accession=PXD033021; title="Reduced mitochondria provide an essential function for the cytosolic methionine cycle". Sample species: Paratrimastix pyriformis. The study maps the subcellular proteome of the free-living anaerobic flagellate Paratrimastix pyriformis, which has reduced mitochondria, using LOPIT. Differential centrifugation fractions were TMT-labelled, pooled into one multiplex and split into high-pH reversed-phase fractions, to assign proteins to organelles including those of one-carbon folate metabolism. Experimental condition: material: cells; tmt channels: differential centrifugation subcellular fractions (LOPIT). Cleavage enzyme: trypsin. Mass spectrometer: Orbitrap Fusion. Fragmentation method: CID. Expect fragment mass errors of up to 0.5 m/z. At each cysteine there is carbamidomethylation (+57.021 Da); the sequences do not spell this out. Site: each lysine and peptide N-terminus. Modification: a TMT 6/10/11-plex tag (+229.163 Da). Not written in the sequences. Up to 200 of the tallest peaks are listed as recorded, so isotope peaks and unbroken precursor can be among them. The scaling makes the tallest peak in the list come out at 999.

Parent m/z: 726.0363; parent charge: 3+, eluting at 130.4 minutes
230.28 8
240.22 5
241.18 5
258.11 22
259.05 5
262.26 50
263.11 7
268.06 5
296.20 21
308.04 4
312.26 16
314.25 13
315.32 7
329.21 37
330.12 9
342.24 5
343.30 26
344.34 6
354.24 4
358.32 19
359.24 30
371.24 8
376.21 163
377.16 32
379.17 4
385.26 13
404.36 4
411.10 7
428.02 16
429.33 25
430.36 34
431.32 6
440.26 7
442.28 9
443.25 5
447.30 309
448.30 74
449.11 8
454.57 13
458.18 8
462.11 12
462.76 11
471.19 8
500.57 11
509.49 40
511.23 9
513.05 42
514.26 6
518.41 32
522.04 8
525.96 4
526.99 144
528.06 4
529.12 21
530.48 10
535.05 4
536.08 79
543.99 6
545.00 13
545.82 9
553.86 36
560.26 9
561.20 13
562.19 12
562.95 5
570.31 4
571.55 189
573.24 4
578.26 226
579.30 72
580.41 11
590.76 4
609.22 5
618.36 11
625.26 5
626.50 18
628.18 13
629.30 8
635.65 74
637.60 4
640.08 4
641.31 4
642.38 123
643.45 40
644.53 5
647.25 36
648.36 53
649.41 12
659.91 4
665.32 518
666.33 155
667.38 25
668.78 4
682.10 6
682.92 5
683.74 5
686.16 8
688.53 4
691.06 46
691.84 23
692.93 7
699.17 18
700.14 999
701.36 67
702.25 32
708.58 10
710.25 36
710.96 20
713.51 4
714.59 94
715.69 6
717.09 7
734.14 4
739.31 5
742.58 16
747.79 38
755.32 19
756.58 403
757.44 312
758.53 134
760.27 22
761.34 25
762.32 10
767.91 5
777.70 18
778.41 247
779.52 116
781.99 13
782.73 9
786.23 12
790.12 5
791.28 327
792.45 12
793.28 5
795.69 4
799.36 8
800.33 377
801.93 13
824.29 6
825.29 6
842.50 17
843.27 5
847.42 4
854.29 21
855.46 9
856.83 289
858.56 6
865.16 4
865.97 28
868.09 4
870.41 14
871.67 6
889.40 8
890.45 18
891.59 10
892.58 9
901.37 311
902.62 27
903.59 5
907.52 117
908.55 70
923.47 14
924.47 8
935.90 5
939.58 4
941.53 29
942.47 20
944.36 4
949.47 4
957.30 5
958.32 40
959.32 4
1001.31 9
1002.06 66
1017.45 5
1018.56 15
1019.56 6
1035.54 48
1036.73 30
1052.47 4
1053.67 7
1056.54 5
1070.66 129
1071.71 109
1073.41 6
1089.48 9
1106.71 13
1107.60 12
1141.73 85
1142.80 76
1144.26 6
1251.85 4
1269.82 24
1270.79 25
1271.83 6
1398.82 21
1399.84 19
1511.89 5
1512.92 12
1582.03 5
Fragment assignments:
262.26,y2 +SR
376.21,y3 +N
447.30,y4 +A
578.26,y5 +M
665.32,y6 +S
778.41,y7 +I
907.52,y8 +E
1035.54,y9 +Q
518.41,y9^2
553.86,y10^2 +A
710.25,y13^2 +PSE
343.30,b1 +I
642.38,b3 +WL
941.53,b6 +DPS
1070.66,b7 +E
1141.73,b8 +A
571.55,b8^2
1269.82,b9 +Q
1398.82,b10 +E
700.14,b10^2
756.58,b11^2 +I
800.33,b12^2 +S
901.37,b14^2 +MA
359.24,y3-17
429.33,y4-18
647.25,y6-18
648.36,y6-17
761.34,y7-17
691.06,b10-18^2
791.28,b12-18^2
856.83,b13-18^2 or b13-17^2
377.16,y3 M+1
448.30,y4 M+1
579.30,y5 M+1
643.45,b3 M+1
649.41,y6-17 M+1
666.33,y6 M+1
762.32,y7-17 M+1
779.52,y7 M+1
908.55,y8 M+1
942.47,b6 M+1
1036.73,y9 M+1
1071.71,b7 M+1
1142.80,b8 M+1
1399.84,b10 M+1
Potential peptides: {"IWLDPSEAQEISMANSR": "99%"}
Bonds covered: 13 of 16
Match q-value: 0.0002
Species: Paratrimastix pyriformis
Observed mass: 2175.087 Da
Order taken from the database: W2-L3, P5-S6, S16-R17